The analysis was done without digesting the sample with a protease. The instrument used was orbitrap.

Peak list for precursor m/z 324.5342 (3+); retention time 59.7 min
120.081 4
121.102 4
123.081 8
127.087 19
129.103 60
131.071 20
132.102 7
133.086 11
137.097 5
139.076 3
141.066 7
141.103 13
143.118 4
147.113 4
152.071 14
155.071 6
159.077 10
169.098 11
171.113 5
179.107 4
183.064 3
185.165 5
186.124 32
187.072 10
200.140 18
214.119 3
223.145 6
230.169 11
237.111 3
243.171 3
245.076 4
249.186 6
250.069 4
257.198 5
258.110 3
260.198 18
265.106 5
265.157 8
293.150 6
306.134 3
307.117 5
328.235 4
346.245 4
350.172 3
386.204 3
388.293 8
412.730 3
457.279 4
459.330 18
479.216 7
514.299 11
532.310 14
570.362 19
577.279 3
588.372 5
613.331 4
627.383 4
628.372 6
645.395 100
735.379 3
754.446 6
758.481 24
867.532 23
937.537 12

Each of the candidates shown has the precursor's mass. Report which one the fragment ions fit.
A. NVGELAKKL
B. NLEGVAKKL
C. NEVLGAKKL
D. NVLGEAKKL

Candidate D.

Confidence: confident
Assignments: y(1) 132.10, y(2) 260.20, y(3) 388.29, y(4) 459.33, y(4)²⁺ 230.17, y(5) 588.37, y(6) 645.40, y(7) 758.48, b(2) 214.12, y(2)-NH3 243.17, y(5)-H2O 570.36, y(6)-H2O 627.38, y(6)-NH3 628.37, a(2) 186.12, int(GEA) 258.11, int(AKK) 328.24, int(GEAK) 386.20, int(EAKK) 457.28